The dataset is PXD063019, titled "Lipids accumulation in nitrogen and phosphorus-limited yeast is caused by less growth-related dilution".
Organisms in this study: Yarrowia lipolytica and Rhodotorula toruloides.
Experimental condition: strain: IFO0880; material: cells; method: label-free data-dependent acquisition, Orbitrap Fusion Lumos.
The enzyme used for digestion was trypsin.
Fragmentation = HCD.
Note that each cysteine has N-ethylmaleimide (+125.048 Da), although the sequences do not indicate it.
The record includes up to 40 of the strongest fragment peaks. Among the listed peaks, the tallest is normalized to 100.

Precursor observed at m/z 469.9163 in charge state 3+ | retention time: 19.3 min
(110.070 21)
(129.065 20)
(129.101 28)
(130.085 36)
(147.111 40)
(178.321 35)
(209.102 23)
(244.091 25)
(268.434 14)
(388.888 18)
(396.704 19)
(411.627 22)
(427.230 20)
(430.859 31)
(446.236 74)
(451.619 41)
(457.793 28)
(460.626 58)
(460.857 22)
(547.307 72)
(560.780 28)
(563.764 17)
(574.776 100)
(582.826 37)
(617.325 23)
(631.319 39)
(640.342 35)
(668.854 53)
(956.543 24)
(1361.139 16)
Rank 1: AGDAHDGASRPLIK
Est. probability: 0.99
Alternative assignments: none close
PTMs: none
Monoisotopic mass: 1406.7266 Da
Bond coverage: 7 of 13
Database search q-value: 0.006
Neutral mass: 1406.727 Da
Ions assigned: 147.111 is y1 +K; 956.543 is y9; 547.307 is y10^2+ +H; 582.826 is y11^2+ +A; 388.888 is y11^3+; 640.342 is y12^2+ +D; 427.230 is y12^3+; 668.854 is y13^2+ +G; 446.236 is y13^3+; 129.065 is b2 +AG; 244.091 is b3 +D; 574.776 is b12^2+; 631.319 is b13^2+ +I; 129.101 is y1-H2O; 130.085 is y1-NH3; 209.102 is int AH; 110.070 is immonium H